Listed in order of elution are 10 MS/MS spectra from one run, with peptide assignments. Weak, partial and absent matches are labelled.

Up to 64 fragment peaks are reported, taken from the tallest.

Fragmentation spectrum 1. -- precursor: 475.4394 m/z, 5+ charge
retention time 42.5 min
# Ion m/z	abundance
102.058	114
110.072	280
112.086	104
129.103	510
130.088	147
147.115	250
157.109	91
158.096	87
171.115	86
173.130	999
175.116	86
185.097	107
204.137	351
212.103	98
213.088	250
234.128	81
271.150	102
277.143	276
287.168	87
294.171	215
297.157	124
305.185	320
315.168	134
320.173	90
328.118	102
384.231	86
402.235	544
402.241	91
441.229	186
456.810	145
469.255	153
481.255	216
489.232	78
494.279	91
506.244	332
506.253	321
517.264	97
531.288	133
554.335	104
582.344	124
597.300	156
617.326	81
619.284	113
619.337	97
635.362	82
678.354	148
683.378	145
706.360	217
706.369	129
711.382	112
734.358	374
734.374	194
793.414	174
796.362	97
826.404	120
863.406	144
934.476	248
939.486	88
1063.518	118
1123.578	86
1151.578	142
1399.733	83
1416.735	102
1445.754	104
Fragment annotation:
147.115	y1 +K
204.137	y2 +G
305.185	y3 +T
402.235	y4 +P
517.264	y5 +D
494.279	b4
706.360	b6 +PD
934.476	b8 +ID
1063.518	b9 +E
129.103	y1-H2O
130.088	y1-NH3
287.168	y3-H2O
384.231	y4-H2O
320.173	b3-H2O
1416.735	b12-NH3
173.130	a2
469.255	int(TRPN)
110.072	imm. H
112.086	imm. R-NH3
Top candidate: SLHRPDIDELTRPNPDDPTGK (fairly high)

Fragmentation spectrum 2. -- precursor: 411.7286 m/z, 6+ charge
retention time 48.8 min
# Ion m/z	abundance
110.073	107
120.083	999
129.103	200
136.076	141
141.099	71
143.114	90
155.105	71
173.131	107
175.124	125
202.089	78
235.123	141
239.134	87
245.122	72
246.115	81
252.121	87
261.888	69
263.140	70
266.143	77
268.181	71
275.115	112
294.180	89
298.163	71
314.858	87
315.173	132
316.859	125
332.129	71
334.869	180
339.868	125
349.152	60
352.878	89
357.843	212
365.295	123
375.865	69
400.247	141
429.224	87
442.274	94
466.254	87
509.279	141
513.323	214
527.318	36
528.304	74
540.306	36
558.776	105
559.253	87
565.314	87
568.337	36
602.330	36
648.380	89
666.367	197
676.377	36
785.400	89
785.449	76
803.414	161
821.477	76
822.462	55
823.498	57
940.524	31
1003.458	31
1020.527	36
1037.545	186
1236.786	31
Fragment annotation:
565.314	y5
666.367	y6 +T
803.414	y7 +H
1037.545	y9 +PH
315.173	b3 +KAD
527.318	b5 +LV
785.400	y7-H2O
1020.527	y9-NH3
110.073	imm. H
120.083	imm. F
136.076	imm. Y
Top candidate: KADLVFDTPITVKPHHTVGYAR (low)

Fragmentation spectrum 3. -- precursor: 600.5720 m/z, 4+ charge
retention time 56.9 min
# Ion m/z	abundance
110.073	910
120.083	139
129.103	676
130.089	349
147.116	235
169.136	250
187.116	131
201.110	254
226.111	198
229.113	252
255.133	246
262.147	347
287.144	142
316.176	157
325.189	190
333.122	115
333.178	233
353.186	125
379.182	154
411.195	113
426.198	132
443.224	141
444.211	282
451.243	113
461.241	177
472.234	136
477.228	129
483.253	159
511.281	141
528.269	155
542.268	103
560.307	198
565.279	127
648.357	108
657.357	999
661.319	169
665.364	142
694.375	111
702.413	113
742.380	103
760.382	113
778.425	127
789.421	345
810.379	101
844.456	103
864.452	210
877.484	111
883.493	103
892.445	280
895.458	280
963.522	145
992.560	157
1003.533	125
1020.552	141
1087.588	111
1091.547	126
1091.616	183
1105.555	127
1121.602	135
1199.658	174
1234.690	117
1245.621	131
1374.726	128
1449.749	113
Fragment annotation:
333.178	y3 +GEK
461.241	y4 +Q
560.307	y5 +V
657.357	y6 +P
895.458	y8 +TH
1020.552	b8
129.103	y1-H2O
130.089	y1-NH3
443.224	y4-H2O
444.211	y4-NH3
1003.533	b8-NH3
1374.726	b12-NH3
992.560	a8
325.189	int(PVQ)
110.073	imm. H
120.083	imm. F
Top candidate: KNFFRVPMVNGTITHPVQGEK (fairly high)

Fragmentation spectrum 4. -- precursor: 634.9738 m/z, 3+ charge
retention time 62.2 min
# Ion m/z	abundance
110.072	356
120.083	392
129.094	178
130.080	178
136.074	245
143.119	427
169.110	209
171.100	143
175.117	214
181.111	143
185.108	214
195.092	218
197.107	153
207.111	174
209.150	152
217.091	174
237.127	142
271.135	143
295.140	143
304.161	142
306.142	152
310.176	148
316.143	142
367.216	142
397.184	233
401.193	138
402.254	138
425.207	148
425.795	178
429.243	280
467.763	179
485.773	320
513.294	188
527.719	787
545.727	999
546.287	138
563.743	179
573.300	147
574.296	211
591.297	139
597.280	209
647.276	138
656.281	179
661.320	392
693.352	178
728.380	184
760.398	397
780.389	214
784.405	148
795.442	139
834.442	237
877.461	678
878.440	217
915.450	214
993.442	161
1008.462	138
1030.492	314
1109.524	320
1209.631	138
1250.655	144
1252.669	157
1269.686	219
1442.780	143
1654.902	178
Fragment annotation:
175.117	y1 +R
304.161	y2 +E
546.287	y4 +IE
693.352	y5 +F
780.389	y6 +S
1008.462	y8 +MP
1109.524	y9 +T
143.119	a2
110.072	imm. H
120.083	imm. F
Top candidate: GISNEGHVTMPSFIEER (fairly high)

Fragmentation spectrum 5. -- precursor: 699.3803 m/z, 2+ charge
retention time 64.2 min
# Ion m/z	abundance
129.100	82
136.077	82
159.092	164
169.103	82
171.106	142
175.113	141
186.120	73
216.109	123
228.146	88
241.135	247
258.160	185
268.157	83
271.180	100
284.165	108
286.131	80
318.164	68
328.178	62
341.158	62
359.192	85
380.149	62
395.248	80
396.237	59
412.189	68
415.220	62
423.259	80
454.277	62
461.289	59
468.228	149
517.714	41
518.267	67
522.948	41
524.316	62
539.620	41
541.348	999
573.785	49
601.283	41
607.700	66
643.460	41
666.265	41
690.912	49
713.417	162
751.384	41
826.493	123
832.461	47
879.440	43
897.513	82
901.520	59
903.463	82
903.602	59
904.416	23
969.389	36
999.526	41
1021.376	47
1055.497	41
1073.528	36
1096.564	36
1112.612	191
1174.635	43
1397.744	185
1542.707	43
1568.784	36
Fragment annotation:
541.348	y5
826.493	y8 +LGD
897.513	y9 +A
1112.612	y11 +TN
524.316	y5-NH3
258.160	a2
159.092	imm. W
Top candidate: WVTNALGDPVAVR (fairly high)

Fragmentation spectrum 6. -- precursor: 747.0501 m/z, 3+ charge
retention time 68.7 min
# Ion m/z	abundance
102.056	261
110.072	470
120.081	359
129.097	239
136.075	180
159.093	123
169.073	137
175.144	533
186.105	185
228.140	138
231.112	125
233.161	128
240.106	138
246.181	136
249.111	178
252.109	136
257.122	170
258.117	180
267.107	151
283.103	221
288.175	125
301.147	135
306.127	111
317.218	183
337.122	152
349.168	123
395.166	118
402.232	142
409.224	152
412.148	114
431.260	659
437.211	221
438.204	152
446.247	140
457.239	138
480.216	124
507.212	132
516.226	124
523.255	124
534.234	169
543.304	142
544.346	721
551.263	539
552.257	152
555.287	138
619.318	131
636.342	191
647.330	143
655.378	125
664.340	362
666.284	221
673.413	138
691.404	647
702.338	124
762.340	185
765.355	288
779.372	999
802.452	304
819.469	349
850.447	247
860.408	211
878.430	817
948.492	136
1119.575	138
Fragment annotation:
186.105	y3^2 +SHK
878.430	b16^2
110.072	imm. H
120.081	imm. F
159.093	imm. W
Top candidate: WRHGNAVAVGMMFIANLSHK (low)

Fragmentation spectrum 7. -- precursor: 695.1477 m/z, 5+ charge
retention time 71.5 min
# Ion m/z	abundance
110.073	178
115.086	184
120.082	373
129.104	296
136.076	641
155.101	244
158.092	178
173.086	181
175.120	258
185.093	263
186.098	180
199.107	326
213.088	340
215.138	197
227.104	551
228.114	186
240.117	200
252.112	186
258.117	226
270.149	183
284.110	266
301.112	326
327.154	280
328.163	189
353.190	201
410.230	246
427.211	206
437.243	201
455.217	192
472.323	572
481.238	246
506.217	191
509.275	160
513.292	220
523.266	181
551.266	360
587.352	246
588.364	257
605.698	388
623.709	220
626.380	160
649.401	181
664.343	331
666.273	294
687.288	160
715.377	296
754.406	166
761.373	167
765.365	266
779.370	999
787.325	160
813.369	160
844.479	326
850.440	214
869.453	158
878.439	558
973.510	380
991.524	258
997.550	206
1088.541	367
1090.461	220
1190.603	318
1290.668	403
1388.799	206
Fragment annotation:
175.120	y1 +R
472.323	y4 +ILA
587.352	y5 +D
844.479	y7 +EK
1088.541	y9 +DE
1290.668	y11 +TT
626.380	b6
997.550	b9 +QDQ
158.092	y1-NH3
115.086	a2
301.112	int(DQG)
455.217	int(DIPE)
136.076	imm. Y
Top candidate: AAIKELQDQGYDIPELPDNATTDEEKDILAR (fairly high)

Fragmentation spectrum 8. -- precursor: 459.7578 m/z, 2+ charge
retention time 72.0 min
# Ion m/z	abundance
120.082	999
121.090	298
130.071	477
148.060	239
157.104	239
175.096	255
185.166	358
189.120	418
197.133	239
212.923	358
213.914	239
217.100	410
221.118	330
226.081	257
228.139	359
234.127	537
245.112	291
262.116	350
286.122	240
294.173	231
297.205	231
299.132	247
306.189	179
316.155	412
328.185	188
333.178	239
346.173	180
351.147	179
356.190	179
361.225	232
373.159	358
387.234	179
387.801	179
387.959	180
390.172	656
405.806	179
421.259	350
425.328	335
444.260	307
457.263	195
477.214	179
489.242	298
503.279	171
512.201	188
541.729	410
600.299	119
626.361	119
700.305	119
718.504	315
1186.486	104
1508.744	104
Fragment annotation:
189.120	y2 +LG
262.116	b2 +NF
390.172	b4 +AG
489.242	b5 +V
234.127	a2
356.190	int(AGVQ)
120.082	imm. F
Top candidate: NFAGVQILG (fairly high)

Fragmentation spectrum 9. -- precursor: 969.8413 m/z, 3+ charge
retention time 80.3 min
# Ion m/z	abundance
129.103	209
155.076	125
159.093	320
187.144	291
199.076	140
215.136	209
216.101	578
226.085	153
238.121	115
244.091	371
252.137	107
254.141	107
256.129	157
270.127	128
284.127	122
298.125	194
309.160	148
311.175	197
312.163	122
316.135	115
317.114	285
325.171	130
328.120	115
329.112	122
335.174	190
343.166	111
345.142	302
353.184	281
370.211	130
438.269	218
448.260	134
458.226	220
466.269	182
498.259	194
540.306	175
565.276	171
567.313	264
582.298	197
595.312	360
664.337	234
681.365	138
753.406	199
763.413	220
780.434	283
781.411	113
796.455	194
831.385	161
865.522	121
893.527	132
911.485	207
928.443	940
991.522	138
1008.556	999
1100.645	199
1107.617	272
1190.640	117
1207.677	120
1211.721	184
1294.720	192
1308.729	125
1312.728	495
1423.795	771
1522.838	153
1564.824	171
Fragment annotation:
831.385	y7
928.443	y8 +P
215.136	b2 +IT
458.226	b4 +NE
1564.824	b14
316.135	y2-H2O
311.175	b3-H2O
187.144	a2
159.093	imm. W
Top candidate: ITNEVPDVNRVVLDVTSKPPGTIEWE (low)

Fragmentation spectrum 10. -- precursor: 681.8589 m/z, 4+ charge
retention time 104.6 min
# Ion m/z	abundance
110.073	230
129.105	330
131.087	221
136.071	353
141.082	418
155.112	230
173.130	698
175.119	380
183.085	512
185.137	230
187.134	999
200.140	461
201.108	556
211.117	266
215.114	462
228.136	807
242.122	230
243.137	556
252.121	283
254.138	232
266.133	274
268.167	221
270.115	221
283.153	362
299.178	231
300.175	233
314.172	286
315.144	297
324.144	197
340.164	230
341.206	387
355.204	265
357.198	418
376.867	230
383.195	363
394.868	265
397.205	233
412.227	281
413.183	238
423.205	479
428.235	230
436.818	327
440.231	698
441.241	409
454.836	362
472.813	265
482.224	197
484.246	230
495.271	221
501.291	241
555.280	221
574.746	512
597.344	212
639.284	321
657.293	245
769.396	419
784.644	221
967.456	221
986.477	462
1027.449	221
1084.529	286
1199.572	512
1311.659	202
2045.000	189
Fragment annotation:
175.119	y1 +R
440.231	y3 +HQ
769.396	y6 +LTD
1084.529	y9 +VSE
1199.572	y10 +D
228.136	b2 +NL
423.205	y3-NH3
639.284	y5-NH3
967.456	y8-H2O
200.140	a2
314.172	int(LEA)
110.073	imm. H
Top candidate: NLEALVSATLEASLLDVSELTDHQR (fairly high)

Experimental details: Sample source (organism): Corynebacterium glutamicum ATCC 13032. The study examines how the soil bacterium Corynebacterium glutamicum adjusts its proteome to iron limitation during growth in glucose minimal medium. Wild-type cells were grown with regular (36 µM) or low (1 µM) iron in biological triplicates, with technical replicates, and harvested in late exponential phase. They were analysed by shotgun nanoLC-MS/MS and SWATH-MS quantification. Sample details: strain: ATCC 13032; genotype: wild type; material: cells; medium: glucose minimal medium; time: late exponential phase; treatment: regular iron; dose: 36 µM iron. The enzyme used for digestion was trypsin. What were the spectra measured on? TripleTOF 6600.